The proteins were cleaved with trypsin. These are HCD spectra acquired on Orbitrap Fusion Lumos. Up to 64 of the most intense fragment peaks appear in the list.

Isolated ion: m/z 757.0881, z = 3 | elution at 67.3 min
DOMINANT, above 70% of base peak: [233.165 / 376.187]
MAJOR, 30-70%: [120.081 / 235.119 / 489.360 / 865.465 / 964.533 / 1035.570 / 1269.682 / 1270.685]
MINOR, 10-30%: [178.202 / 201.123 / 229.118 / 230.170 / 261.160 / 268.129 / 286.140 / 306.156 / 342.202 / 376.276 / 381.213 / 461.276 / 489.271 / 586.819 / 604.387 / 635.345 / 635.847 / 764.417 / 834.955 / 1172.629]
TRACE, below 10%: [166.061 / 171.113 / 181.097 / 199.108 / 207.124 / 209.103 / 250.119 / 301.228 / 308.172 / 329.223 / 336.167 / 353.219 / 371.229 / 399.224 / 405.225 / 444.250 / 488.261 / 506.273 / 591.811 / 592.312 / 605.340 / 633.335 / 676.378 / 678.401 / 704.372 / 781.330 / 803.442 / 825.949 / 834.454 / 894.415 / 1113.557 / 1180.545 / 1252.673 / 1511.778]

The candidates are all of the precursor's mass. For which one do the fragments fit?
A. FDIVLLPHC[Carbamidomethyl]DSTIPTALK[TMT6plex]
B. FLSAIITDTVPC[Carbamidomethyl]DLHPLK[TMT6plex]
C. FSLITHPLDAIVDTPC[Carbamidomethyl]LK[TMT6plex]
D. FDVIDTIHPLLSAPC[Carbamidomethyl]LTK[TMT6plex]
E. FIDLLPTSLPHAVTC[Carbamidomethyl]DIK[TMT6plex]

E, FIDLLPTSLPHAVTC[Carbamidomethyl]DIK[TMT6plex].

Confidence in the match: very strong, 99%
Interpreted peaks:
  120.081 immonium F
  171.113 int. AV
  181.097 int. PT-H2O
  199.108 int. PT
  201.123 int. SL
  207.124 int. PH-CO
  209.103 int. HA
  229.118 int. ID
  230.170 cleaved tag
  233.165 a2
  235.119 int. PH
  261.160 b2
  268.129 int. PTS-H2O
  286.140 int. PTS
  306.156 int. PHA
  308.172 int. HAV
  342.202 int. IDL
  376.187 b3
  376.276 y1
  399.224 int. LPTS
  405.225 int. PHAV
  461.276 a4
  489.271 b4
  489.360 y2
  506.273 int. PHAVT
  586.819 y8++
  604.387 y3
  633.335 int. PTSLPH
  635.345 y9++
  635.847 y9++ 13C
  764.417 y4
  834.454 y13++
  865.465 y5
  964.533 y6
  1035.570 y7
  1172.629 y8
  1269.682 y9
  1270.685 y9 13C